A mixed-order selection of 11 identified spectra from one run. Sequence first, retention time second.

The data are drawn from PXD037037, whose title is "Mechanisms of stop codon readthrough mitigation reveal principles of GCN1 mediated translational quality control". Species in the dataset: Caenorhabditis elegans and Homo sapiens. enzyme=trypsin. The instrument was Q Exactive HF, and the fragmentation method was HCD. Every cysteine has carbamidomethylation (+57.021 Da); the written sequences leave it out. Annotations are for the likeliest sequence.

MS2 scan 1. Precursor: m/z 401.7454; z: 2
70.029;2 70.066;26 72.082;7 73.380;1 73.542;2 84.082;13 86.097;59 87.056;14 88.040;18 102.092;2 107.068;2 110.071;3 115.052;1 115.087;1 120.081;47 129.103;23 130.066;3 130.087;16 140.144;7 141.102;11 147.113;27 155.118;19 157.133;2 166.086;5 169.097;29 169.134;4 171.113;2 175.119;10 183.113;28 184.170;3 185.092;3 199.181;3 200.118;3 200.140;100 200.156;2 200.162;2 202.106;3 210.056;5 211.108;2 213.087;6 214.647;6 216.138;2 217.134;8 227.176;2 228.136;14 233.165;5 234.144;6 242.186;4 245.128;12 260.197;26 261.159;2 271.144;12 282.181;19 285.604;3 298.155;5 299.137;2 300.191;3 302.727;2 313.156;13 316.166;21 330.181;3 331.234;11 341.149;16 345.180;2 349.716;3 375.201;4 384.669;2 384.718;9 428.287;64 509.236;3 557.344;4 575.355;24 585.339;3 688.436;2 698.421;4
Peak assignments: Imm-P = 70.07; Imm-K-NH3 = 84.08; Imm-L/I = 86.10; a1 = 87.06; Imm-F = 120.08; y1-H2O = 129.10; y1-NH3 = 130.09; int PA-CO = 141.10; y1 = 147.11; int PA = 169.10; a2 = 200.14; b2-NH3 = 211.11; y4++ = 214.65; int FP-CO = 217.13; b2 = 228.14; int LF-CO = 233.17; y2-H2O = 242.19; int FP = 245.13; y2 = 260.20; int LF = 261.16; int PAL = 282.18; int FPA = 316.17; y3 = 331.23; b3 = 375.20; y4 = 428.29; y5 = 575.36; y6 = 688.44
Candidates, best first:
1) NLFPALK, very high
Elution time: 103.0 minutes

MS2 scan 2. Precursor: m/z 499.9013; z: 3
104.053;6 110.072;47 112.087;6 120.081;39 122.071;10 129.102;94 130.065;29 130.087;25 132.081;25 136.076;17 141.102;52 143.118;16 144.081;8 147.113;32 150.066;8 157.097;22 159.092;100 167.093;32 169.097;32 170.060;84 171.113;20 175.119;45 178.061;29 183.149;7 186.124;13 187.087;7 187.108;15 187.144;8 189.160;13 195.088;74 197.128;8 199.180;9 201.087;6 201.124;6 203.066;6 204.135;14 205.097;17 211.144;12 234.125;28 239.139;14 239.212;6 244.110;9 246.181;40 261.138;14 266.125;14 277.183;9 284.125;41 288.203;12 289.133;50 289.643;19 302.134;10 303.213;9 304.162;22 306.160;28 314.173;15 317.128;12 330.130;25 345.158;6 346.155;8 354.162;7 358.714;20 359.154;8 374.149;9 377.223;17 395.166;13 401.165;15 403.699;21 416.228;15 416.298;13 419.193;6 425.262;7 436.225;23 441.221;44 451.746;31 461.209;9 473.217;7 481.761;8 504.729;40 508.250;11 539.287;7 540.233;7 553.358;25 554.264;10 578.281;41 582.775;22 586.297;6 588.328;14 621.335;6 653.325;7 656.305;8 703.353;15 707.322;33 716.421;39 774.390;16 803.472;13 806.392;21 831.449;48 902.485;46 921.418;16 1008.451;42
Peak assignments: Imm-H = 110.07; Imm-R-NH3 = 112.09; Imm-F = 120.08; Imm-W = 159.09; y1 = 175.12; int VSD-H2O = 284.13; y4++ = 289.64; int VSD = 302.13; y2 = 304.16; a2 = 306.16; y5-H2O++ = 345.16; y5++ = 354.16; int GVSD = 359.15; y6++ = 403.70; y3 = 441.22; y7++ = 461.21; y8++ = 504.73; y9++ = 554.26; y4 = 578.28; y10++ = 582.78; y11++ = 656.31; y5 = 707.32; y6 = 806.39; y7 = 921.42; y8 = 1008.45
Candidates, best first:
1) WFGVSDVEHHER, very high
Elution time: 72.2 minutes

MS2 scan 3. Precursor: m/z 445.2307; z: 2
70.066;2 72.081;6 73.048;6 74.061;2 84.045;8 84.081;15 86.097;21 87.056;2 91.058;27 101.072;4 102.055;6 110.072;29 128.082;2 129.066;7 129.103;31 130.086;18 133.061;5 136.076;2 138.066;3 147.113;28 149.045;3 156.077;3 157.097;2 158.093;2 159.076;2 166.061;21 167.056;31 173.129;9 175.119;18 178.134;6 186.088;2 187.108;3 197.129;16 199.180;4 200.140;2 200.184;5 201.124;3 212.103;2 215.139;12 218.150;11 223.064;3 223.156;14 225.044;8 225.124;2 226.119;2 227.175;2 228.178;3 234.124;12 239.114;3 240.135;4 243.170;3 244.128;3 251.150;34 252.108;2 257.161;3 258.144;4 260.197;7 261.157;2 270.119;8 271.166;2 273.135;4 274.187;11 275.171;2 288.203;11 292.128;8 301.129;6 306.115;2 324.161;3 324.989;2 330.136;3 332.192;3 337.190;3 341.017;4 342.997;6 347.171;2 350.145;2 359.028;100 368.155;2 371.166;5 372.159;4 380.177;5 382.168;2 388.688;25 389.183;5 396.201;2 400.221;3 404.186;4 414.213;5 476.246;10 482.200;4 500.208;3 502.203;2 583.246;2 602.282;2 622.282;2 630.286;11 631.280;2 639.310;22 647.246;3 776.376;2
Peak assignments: Imm-Q-NH3 = 84.05; Imm-K-NH3 = 84.08; Imm-L/I = 86.10; Imm-Q = 101.07; Imm-H = 110.07; y1-H2O = 129.10; y1-NH3 = 130.09; Imm-Y = 136.08; y1 = 147.11; a2 = 223.16; b2 = 251.15; y2-H2O = 257.16; y2-NH3 = 258.14; y2 = 275.17; y3 = 332.19; y7-NH3++ = 380.18; y7++ = 388.69; b3-H2O = 396.20; b3 = 414.21; y5 = 476.25; y6-NH3 = 622.28; y6 = 639.31; y7 = 776.38
Candidates, best first:
1) LHYSGGQK, very high
Elution time: 9.2 minutes

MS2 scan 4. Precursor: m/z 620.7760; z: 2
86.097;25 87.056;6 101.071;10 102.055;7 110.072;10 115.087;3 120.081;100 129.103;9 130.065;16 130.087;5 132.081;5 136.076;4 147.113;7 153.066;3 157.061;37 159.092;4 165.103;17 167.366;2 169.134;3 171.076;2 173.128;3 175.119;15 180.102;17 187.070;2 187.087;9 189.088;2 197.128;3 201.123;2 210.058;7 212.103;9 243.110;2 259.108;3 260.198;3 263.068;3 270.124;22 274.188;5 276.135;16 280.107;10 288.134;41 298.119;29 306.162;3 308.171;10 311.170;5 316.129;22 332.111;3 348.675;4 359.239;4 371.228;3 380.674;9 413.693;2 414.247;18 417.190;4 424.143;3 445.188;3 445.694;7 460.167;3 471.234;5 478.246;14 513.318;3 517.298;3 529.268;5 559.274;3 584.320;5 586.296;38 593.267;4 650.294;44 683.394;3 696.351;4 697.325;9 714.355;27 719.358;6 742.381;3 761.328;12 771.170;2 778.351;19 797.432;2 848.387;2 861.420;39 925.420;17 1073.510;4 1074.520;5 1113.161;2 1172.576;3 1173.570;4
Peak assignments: Imm-Q = 101.07; a1 = 102.06; Imm-F = 120.08; Imm-W = 159.09; y1 = 175.12; y2 = 274.19; a2 = 288.13; b2-H2O = 298.12; b2 = 316.13; y7-H2O++ = 380.67; y4-CH4SO = 414.25; b3-H2O = 445.19; y4 = 478.25; y6-CH4SO = 586.30; y5 = 593.27; y6 = 650.29; y7-CH4SO = 714.36; y7-NH3 = 761.33; y7 = 778.35; y8-CH4SO = 861.42; y8 = 925.42
Candidates, best first:
1) EWFQGDGM(ox)VR, very high
Elution time: 76.1 minutes

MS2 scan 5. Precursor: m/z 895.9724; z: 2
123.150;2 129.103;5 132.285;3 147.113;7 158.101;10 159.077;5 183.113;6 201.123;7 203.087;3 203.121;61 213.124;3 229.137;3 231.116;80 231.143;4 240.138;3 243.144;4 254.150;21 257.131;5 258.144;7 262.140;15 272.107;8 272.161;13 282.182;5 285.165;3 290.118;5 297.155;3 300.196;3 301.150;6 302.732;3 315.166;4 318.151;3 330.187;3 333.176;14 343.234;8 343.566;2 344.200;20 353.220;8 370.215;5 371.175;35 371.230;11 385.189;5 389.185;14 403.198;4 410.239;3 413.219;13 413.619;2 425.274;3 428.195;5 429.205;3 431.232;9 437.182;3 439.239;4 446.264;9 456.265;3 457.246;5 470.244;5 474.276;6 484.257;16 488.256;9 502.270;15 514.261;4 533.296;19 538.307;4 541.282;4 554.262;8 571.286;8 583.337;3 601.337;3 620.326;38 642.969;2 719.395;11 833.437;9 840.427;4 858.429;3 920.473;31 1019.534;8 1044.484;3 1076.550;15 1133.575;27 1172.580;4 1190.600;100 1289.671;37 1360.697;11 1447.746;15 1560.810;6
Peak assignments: y1-H2O = 129.10; y1 = 147.11; int SA = 159.08; int LS-H2O = 183.11; int LS = 201.12; a2 = 203.12; b2 = 231.12; int LSA-H2O = 254.15; int SAV = 258.14; y2 = 262.14; int LSA = 272.16; int VSN = 301.15; y3-H2O = 315.17; y3 = 333.18; b3 = 344.20; int VLSA = 371.23; b4-H2O = 413.22; b4 = 431.23; y4 = 446.26; a5 = 474.28; b5-H2O = 484.26; b5 = 502.27; y5 = 533.30; b6 = 601.34; y6 = 620.33; y7 = 719.40; y8 = 833.44; y9 = 920.47; y10 = 1019.53; y11 = 1076.55; y12 = 1133.58; y13-H2O = 1172.58; y13 = 1190.60; y14 = 1289.67; y15 = 1360.70; y16 = 1447.75; y17 = 1560.81
Candidates, best first:
1) MVLSAVGGGVSNVSSLADK, very high
Elution time: 122.4 minutes

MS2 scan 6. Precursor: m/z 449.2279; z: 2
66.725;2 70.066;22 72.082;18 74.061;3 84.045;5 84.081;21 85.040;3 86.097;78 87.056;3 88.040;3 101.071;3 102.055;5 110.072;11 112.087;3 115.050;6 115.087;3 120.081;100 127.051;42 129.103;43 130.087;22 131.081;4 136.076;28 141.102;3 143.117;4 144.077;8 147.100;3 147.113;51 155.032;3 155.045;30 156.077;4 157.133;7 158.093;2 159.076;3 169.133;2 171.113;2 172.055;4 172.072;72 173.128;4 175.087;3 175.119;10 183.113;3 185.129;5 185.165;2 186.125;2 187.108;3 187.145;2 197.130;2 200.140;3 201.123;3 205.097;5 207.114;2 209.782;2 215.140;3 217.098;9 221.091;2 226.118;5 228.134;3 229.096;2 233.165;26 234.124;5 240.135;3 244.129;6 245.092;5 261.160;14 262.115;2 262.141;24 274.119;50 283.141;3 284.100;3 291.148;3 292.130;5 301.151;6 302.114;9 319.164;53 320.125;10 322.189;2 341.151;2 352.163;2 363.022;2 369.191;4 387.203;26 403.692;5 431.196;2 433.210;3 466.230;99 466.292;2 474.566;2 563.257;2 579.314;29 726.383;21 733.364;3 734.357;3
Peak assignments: Imm-K-NH3 = 84.08; Imm-L/I = 86.10; Imm-N = 87.06; Imm-D = 88.04; Imm-F = 120.08; y1-H2O = 129.10; y1-NH3 = 130.09; a2 = 144.08; y1 = 147.11; b2-NH3 = 155.05; b2 = 172.07; int FG = 205.10; int FL-CO = 233.17; y2-H2O = 244.13; int FL = 261.16; y2 = 262.14; a3 = 291.15; y3-H2O = 301.15; b3-NH3 = 302.11; y3 = 319.16; int FGD = 320.13; int LFGD = 433.21; y4 = 466.23; y5 = 579.31; y6 = 726.38
Candidates, best first:
1) GNFLFGDK, very high
Elution time: 88.7 minutes

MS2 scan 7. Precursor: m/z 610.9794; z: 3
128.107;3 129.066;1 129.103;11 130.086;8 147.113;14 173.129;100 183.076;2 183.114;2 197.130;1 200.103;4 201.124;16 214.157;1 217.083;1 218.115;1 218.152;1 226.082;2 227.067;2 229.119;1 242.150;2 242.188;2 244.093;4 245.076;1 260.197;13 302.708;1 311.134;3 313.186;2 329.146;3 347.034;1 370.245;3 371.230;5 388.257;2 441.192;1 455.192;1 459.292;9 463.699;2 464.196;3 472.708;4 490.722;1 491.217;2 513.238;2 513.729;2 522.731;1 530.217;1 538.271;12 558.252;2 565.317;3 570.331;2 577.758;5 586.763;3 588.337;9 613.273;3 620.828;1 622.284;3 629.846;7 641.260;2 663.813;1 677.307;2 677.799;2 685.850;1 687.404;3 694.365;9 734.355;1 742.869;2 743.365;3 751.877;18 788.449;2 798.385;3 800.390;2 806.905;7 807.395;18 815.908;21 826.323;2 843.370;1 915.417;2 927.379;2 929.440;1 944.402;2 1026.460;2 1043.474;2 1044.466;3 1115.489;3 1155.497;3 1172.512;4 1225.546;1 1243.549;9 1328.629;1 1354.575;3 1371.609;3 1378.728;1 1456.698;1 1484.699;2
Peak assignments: y1-H2O = 129.10; y1-NH3 = 130.09; y1 = 147.11; a2 = 173.13; b2-H2O = 183.11; int AQ = 200.10; b2 = 201.12; int LQ-CO = 214.16; int DE-CO = 217.08; int DE-H2O = 227.07; int VE = 229.12; int LQ = 242.15; y2-H2O = 242.19; int QD = 244.09; int DE = 245.08; y2 = 260.20; int EAQ-H2O = 311.13; int AQL = 313.19; int EAQ = 329.15; y3-H2O = 370.25; y3-NH3 = 371.23; y3 = 388.26; y4 = 459.29; b9-H2O++ = 513.24; b9-NH3++ = 513.73; int DEER = 530.22; y10++ = 565.32; y5-H2O = 570.33; y5 = 588.34; y11++ = 629.85; y12-NH3++ = 685.85; y6 = 687.40; y12++ = 694.37; y13-H2O++ = 742.87; y13-NH3++ = 743.37; y13++ = 751.88; y7 = 788.45; y14-H2O++ = 806.91; y14-NH3++ = 807.40; y14++ = 815.91; b8 = 929.44; b9-NH3 = 1026.46; b9 = 1043.47
Candidates, best first:
1) SLQDEERANTVEAQLK, very high
Elution time: 68.5 minutes

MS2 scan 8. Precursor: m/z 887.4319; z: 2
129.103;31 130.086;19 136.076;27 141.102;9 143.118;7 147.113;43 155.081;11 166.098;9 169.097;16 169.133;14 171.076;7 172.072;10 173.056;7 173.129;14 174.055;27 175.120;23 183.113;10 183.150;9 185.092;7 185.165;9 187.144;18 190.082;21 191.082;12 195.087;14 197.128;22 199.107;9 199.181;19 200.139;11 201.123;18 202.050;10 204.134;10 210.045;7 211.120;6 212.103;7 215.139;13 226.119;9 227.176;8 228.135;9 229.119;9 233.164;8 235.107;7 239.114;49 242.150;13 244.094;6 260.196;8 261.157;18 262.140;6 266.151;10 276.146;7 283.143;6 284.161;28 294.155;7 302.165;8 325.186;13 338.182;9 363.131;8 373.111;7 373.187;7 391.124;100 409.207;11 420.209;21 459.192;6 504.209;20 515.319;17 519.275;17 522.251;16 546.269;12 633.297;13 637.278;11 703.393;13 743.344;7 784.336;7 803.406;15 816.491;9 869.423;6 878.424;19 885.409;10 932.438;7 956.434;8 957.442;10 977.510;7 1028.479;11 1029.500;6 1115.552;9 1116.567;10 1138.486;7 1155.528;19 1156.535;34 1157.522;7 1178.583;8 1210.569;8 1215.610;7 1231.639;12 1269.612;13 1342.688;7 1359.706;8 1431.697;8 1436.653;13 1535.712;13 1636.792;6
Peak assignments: y1-H2O = 129.10; y1-NH3 = 130.09; y1 = 147.11; a2 = 211.12; b2 = 239.11; y2 = 262.14; b3 = 338.18; y3 = 409.21; y4 = 546.27; y5 = 633.30; b6 = 743.34; y7 = 803.41; precursor-H2O++ = 878.42; y8 = 932.44; b9 = 1028.48; y10 = 1178.58; b11-H2O = 1210.57; y12 = 1436.65; y14 = 1636.79
Candidates, best first:
1) HTVEEFVEGLSHFDK, very high
Elution time: 132.7 minutes

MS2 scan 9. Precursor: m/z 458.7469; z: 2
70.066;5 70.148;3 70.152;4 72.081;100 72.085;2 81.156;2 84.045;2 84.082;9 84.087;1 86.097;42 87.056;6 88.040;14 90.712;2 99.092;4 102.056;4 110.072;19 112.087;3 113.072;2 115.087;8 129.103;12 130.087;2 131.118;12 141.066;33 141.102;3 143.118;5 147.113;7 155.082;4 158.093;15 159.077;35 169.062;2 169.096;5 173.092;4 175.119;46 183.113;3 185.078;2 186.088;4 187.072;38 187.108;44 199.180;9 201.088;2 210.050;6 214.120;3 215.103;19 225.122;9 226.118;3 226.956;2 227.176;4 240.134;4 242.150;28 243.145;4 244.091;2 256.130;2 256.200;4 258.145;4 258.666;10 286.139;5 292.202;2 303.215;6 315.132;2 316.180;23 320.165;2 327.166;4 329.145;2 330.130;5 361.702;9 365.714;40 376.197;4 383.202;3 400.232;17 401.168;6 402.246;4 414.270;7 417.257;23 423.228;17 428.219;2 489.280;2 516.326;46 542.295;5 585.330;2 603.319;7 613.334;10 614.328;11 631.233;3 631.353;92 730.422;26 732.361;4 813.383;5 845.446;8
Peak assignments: Imm-V = 72.08; Imm-K-NH3 = 84.08; Imm-N = 87.06; Imm-D = 88.04; Imm-R-NH3 = 112.09; y1-NH3 = 158.09; a2 = 159.08; b2-H2O = 169.06; y1 = 175.12; b2 = 187.07; int DV-CO = 187.11; int VN = 214.12; int DV = 215.10; int NK = 243.15; a3 = 258.15; y4++ = 258.67; b3 = 286.14; y2 = 303.22; y5++ = 316.18; int DVN = 329.15; int DVD = 330.13; y6++ = 365.71; y3-NH3 = 400.23; b4 = 401.17; y3 = 417.26; y7++ = 423.23; y4 = 516.33; y5-NH3 = 614.33; y5 = 631.35; y6 = 730.42; y7 = 845.45
Candidates, best first:
1) ADVDVNKR, very high
Probable second peptide in the scan: NAENINSR, charge 2, m/z 459.23; its peaks: b2 = 186.09; b3 = 315.13; y3 = 376.20; y4 = 489.28; y5 = 603.32; y6 = 732.36
Elution time: 13.0 minutes

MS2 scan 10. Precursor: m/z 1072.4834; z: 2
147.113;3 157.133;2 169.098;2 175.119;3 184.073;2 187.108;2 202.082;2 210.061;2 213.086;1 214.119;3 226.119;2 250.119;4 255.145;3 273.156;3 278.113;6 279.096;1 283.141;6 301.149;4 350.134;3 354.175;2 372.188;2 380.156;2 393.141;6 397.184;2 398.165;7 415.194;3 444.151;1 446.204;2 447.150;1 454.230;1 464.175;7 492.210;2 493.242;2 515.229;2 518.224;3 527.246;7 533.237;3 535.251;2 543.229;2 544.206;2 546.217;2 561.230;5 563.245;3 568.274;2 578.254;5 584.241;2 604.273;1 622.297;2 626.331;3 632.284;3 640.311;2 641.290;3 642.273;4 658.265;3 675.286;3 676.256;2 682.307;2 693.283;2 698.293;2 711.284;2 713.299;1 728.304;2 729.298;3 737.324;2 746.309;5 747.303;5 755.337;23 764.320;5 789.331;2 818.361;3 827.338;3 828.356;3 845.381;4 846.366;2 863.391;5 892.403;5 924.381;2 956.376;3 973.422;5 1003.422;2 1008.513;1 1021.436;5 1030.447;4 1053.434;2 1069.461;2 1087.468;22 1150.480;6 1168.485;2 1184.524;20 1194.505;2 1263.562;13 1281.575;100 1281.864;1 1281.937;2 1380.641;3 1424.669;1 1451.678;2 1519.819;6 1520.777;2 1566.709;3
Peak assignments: int SV-H2O = 169.10; b3-H2O = 184.07; int SV = 187.11; b3 = 202.08; int VN = 214.12; int NY-CO = 250.12; a4 = 273.16; int NY = 278.11; int YD = 279.10; b4-H2O = 283.14; b4 = 301.15; int YDA = 350.13; int NYD = 393.14; b5-H2O = 397.18; b5-NH3 = 398.17; b5 = 415.19; int NYDA = 464.18; int VNYD = 492.21; int PPGGPS = 493.24; y4 = 527.25; b6-NH3 = 561.23; b6 = 578.25; y12-H2O++ = 632.28; y12++ = 641.29; y5 = 642.27; b7-NH3 = 676.26; b7 = 693.28; b8-H2O = 746.31; b8 = 764.32; b9-H2O = 845.38; b9-NH3 = 846.37; b9 = 863.39; y8 = 973.42; y9 = 1030.45; y10-H2O = 1069.46; y10 = 1087.47; y11 = 1184.52; y12-H2O = 1263.56; y12 = 1281.58; y13 = 1380.64; y14 = 1451.68; y15 = 1566.71
Candidates, best first:
1) GGSVNYDAVPPGGPSFDHEEL, very high
Elution time: 120.3 minutes

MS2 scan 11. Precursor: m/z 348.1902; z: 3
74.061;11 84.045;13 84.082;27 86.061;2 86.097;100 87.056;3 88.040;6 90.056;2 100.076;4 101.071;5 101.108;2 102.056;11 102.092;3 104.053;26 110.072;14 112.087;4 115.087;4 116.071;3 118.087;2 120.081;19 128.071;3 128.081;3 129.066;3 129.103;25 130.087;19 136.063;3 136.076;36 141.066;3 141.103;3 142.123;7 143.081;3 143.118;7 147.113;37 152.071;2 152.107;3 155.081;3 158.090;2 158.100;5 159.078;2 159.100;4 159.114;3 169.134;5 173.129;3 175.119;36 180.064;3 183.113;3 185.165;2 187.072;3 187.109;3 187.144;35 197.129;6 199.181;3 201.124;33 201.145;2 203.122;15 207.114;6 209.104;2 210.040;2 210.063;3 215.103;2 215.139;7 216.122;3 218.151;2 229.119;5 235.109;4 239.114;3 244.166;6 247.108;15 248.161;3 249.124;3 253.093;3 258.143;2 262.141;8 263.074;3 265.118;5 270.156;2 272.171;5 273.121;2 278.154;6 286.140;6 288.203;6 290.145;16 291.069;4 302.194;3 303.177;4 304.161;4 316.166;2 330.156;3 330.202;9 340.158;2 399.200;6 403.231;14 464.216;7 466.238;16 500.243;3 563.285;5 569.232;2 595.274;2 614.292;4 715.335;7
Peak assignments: y1++ = 74.06; Imm-K-NH3 = 84.08; Imm-L/I = 86.10; Imm-N = 87.06; Imm-D = 88.04; Imm-K = 101.11; Imm-H = 110.07; y1-H2O = 129.10; y1-NH3 = 130.09; y1 = 147.11; a2 = 187.14; b2-H2O = 197.13; b2 = 215.14; y2 = 262.14; y3 = 399.20; y4 = 500.24; y5 = 614.29; y6 = 715.34
Candidates, best first:
1) LTLTNTHDK, high
2) LTITNTHDK, very low
Mass alone cannot separate the I and L versions.
Elution time: 23.9 minutes